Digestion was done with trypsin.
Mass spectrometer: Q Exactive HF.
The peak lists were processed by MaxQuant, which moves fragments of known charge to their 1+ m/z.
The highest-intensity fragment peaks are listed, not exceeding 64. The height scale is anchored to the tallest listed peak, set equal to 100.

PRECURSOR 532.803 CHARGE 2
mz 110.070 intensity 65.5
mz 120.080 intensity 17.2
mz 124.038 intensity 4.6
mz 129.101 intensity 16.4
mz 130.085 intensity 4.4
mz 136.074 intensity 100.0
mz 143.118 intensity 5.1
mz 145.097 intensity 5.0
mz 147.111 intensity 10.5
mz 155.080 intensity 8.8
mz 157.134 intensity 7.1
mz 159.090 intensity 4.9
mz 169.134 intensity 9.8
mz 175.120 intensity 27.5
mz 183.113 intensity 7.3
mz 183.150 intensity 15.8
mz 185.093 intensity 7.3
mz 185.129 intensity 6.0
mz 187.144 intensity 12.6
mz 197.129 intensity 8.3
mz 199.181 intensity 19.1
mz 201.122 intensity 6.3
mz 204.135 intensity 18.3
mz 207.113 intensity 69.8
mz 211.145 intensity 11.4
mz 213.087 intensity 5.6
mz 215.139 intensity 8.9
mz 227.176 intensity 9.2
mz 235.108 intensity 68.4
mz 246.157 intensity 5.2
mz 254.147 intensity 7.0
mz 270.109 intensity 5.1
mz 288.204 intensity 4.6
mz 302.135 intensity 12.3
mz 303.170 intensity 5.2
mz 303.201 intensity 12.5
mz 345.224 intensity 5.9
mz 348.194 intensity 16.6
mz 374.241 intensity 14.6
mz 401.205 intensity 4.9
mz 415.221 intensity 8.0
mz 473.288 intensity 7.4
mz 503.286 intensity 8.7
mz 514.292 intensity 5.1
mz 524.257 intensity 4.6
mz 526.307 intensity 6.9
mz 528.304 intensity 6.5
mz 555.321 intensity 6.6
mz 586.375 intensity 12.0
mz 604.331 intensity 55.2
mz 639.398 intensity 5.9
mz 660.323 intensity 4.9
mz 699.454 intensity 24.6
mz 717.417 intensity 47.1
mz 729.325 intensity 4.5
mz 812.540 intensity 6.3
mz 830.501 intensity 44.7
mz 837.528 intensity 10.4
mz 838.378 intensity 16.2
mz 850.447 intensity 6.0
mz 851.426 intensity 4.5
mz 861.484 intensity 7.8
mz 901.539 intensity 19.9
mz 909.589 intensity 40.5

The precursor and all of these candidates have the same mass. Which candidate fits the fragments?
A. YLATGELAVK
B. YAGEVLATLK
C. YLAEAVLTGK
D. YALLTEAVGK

The answer is D, YALLTEAVGK. Count the b and y ions that match: 4 for A, 4 for B, 6 for C and 12 for D.

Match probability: 0.99
Matched peaks: 147.111 [y1+]; 204.135 [y2+]; 303.201 [y3+]; 374.241 [y4+]; 503.286 [y5+]; 604.331 [y6+]; 717.417 [y7+]; 830.501 [y8+]; 901.539 [y9+]; 235.108 [b2+]; 348.194 [b3+]; 861.484 [b8+]; 129.101 [y1-H2O+]; 130.085 [y1-NH3+]; 207.113 [a2+]; 157.134 [internal AL-CO]; 185.129 [internal AL]; 187.144 [internal LT-CO]; 197.129 [internal LT-H2O]; 199.181 [internal LL-CO]; 215.139 [internal LT]; 227.176 [internal LL]; 302.135 [internal TEA]; 401.205 [internal TEAV]; 415.221 [internal LTEA]; 136.074 [Y immonium]